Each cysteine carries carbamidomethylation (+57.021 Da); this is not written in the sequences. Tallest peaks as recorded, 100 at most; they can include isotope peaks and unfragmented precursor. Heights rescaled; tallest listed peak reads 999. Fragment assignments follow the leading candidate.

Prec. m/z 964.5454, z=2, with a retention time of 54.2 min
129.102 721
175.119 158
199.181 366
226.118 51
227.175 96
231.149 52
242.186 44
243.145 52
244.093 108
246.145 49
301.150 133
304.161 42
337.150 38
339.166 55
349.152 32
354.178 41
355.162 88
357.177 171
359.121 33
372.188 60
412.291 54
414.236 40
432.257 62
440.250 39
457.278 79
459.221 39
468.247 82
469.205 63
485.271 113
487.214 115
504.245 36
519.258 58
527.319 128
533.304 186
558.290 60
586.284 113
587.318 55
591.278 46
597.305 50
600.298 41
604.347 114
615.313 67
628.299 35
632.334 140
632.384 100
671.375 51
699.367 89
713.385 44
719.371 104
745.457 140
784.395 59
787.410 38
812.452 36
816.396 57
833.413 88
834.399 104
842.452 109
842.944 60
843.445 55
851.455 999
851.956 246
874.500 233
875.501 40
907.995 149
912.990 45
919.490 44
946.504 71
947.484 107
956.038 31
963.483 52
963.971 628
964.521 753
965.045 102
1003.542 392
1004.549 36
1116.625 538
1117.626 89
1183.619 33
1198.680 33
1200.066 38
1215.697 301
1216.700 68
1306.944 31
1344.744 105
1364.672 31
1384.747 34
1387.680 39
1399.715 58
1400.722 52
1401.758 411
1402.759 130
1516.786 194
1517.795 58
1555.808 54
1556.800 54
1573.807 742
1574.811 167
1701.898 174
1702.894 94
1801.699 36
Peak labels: 175.119 (y1 +R), 304.161 (y2 +E), 432.257 (y3 +K), 533.304 (y4 +T), 745.457 (y6 +IV), 874.500 (y7 +E), 1003.542 (y8 +E), 1116.625 (y9 +L), 1215.697 (y10 +V), 1344.744 (y11 +E), 1401.758 (y12 +G), 1516.786 (y13 +D), 1573.807 (y14 +G), 787.410 (y14++), 1701.898 (y15 +K), 851.455 (y15++), 907.995 (y16++ +I), 227.175 (b2 +LI), 412.291 (b4 +KG), 527.319 (b5 +D), 713.385 (b7 +GE), 812.452 (b8 +V), 1183.619 (b11 +LEE), 1555.808 (y14-H2O), 842.452 (y15-H2O++), 842.944 (y15-NH3++), 199.181 (a2), 242.186 (internal IK), 301.150 (internal KGD), 359.121 (internal GDGE), 414.236 (internal IKGD), 843.445 (y15-NH3++ isotope), 851.956 (y15++ isotope), 875.501 (y7 isotope), 1004.549 (y8 isotope), 1117.626 (y9 isotope), 1216.700 (y10 isotope), 1402.759 (y12 isotope), 1517.795 (y13 isotope), 1556.800 (y14-H2O isotope), 1574.811 (y14 isotope), 1702.894 (y15 isotope)
Assignment: LIKGDGEVLEEIVTKER
ID confidence: 0.90
Mods: none
Formula: C84H146N22O29
Monoisotopic mass: 1927.0626 Da
Precursor mass error: +7.1 ppm
Bond coverage: 15 of 16
Organism: Homo sapiens

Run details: The sample comes from Homo sapiens. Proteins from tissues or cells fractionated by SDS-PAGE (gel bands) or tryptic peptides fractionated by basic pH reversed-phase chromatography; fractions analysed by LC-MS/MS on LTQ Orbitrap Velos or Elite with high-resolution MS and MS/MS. The sample: clinical group: histologically normal; time: fetal; material: ovary; extract: basic reversed-phase peptide fractionation; method: basic reversed-phase fractionation, LTQ Orbitrap Elite; fraction: 07. The proteins had been digested by trypsin. Frag. method: HCD.